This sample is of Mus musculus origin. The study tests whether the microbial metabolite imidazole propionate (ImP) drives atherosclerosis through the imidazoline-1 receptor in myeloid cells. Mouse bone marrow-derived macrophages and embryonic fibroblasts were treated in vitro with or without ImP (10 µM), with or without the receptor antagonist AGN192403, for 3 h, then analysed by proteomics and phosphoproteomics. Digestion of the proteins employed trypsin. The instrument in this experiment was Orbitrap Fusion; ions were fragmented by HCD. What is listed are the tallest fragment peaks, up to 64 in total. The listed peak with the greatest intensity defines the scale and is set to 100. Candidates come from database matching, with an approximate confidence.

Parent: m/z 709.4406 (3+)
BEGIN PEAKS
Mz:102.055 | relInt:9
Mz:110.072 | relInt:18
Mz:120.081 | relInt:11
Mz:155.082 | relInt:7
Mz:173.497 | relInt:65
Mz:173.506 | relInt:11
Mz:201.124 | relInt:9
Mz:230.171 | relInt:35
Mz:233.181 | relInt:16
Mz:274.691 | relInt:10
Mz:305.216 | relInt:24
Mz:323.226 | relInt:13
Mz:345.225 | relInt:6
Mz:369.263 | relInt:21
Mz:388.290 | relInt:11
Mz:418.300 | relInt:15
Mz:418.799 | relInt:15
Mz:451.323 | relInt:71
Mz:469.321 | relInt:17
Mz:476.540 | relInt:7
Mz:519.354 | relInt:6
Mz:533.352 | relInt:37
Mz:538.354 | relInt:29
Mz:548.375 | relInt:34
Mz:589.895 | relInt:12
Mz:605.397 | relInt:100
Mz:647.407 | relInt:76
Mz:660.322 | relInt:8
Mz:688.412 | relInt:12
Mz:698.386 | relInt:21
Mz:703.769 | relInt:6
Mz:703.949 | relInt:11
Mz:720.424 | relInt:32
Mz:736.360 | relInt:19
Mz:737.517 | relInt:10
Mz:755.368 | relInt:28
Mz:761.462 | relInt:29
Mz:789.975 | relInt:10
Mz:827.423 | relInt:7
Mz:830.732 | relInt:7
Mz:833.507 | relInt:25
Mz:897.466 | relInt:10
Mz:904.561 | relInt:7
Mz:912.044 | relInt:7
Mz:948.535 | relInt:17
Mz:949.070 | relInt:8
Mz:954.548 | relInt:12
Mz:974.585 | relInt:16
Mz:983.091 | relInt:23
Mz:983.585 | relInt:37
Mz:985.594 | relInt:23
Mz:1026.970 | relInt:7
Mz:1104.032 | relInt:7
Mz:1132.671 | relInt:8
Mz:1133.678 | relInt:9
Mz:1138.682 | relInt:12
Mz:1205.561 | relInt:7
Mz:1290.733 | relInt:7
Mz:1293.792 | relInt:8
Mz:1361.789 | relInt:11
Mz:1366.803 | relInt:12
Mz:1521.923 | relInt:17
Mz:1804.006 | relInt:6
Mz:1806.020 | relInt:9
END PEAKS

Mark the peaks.
y3 (605.397), b6(2+) (647.407), y1 (451.323), b4(2+) (533.352), y2 (548.375), y4 (720.424), b8(2+) (761.462), y5 (833.507), cleaved tag (305.216), b1(2+) (369.263), b3(2+) (469.321), b8 (1521.923), y6 (948.535), b2(2+) (418.799), b5(2+) (589.895), b7(2+) (703.949), b9(2+) (789.975), b1 (737.517), y2(2+) (274.691), int(VT) (201.124), int(GP) (155.082), y9 (1290.733), precursor-NH3(3+) (703.769)

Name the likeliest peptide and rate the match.
[TMTpro]-K[TMTpro]VTQLDLDGPK[TMTpro]
Match confidence: 99%

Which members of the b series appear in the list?
b1, b2, b3, b4, b5, b6, b7, b8 and b9.